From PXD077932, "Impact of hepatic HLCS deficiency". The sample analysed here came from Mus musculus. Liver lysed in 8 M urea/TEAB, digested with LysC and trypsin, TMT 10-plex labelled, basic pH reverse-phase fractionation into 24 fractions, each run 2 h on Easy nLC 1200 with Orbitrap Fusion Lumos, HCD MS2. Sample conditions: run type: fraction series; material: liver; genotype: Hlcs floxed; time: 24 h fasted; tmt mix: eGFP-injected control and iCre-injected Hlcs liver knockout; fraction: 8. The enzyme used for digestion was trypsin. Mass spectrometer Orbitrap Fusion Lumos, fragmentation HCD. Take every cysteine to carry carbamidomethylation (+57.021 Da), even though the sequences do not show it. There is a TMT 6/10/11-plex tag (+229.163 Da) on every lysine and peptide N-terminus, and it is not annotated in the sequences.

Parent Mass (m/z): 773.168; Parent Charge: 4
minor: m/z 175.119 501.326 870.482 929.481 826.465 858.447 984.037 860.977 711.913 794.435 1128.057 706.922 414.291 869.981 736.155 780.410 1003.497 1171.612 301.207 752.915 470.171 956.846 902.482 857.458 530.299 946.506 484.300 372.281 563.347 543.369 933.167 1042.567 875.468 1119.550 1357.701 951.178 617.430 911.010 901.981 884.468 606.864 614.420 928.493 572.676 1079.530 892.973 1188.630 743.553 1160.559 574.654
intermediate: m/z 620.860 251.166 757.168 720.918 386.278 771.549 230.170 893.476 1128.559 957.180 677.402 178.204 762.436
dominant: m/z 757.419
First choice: ALKPPCDLSM(+15.99)QSVEIAGTTDGIRR
Estimated probability: 99%
Modifications: oxidation on M10; Formula: C125[13C]8H227N35[15N]2O42S2; Backbone bonds with an ion: 15 of 23; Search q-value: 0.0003; Protein: Long-chain-fatty-acid--CoA ligase 1 (Acsl1, P41216); Position in protein: 50-73; Protein's organism: Mus musculus
Peak identities: 175.119 = y_1 | 501.326 = y_4 | 251.166 = y_4++ | 875.468 = y_8 | 946.506 = y_9 | 530.299 = y_10++ | 1188.630 = y_11 | 301.207 = b_1 | 414.291 = b_2 | 771.549 = b_3 | 386.278 = b_3++ | 563.347 = b_6++ | 620.860 = b_7++ | 677.402 = b_8++ | 720.918 = b_9++ | 794.435 = b_10++ | 901.981 = b_12++ | 484.300 = y_4-NH3 | 857.458 = y_8-H2O | 858.447 = y_8-NH3 | 928.493 = y_9-H2O | 929.481 = y_9-NH3 | 1042.567 = y_10-NH3 | 1171.612 = y_11-NH3 | 1357.701 = y_13-NH3 | 711.913 = b_9-H2O++ | 892.973 = b_12-H2O++ | 893.476 = b_12-NH3++ | 743.553 = a_3 | 757.168 = parent-CH4SO++++ | 470.171 = int PPCD | 230.170 = tag ion | 757.419 = parent-CH4SO++++ isotope | 902.482 = b_12++ isotope